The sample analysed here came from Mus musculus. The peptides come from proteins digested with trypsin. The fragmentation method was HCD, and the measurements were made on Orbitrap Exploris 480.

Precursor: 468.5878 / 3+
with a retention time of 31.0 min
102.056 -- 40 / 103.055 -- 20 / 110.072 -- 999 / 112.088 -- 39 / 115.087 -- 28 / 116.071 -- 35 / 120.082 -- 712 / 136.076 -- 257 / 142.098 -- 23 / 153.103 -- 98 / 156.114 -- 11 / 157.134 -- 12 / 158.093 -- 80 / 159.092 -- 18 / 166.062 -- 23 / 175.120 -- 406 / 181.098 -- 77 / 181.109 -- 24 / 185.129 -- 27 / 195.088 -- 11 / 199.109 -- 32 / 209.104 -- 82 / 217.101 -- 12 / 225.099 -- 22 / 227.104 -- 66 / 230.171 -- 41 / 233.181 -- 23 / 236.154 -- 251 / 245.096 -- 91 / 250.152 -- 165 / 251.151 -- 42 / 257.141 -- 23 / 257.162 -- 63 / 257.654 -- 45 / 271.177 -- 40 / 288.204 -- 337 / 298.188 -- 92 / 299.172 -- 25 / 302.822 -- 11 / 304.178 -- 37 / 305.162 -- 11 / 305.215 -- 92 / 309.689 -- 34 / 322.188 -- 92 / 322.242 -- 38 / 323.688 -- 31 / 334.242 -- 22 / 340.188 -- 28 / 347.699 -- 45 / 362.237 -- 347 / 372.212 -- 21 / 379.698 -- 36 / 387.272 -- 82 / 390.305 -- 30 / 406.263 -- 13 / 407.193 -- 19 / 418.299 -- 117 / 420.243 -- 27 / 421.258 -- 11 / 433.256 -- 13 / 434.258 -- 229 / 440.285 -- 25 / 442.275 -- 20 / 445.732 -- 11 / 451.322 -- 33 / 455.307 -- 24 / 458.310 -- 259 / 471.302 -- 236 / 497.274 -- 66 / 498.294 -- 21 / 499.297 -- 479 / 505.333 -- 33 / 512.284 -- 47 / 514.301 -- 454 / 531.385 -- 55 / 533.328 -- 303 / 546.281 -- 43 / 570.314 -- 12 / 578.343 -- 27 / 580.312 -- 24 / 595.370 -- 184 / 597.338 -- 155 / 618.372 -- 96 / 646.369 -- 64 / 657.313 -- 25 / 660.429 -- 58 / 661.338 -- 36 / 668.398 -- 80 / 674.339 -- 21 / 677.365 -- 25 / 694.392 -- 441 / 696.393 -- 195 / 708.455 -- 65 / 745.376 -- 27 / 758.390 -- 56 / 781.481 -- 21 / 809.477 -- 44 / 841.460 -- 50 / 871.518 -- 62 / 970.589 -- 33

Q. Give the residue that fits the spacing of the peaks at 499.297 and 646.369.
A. The spacing of 147.072 matches phenylalanine (F), whose residue mass is 147.068.

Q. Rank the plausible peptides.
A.
* [+304.2071]-GHFPM[+15.9949]PELR 99%

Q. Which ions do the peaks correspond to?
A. 175.120 = y1 | 288.204 = y2 | 514.301 = y4 | 257.654 = y4(2+) | 661.338 = y5 | 758.390 = y6 | 379.698 = y6(2+) | 362.237 = b1 | 499.297 = b2 | 250.152 = b2(2+) | 646.369 = b3 | 323.688 = b3(2+) | 372.212 = b4(2+) | 445.732 = b5(2+) | 158.093 = y1-NH3 | 271.177 = y2-NH3 | 497.274 = y4-NH3 | 597.338 = y5-CH4SO | 694.392 = y6-CH4SO | 347.699 = y6-CH4SO(2+) | 841.460 = y7-CH4SO | 334.242 = a1 | 471.302 = a2 | 618.372 = a3 | 199.109 = int. PE-CO | 217.101 = int. PM[+15.9949]-CO | 227.104 = int. PE | 245.096 = int. PM[+15.9949] | 340.188 = int. PEL | 102.056 = imm E | 110.072 = imm H | 112.088 = imm R-NH3 | 120.082 = imm F | 305.215 = intact tag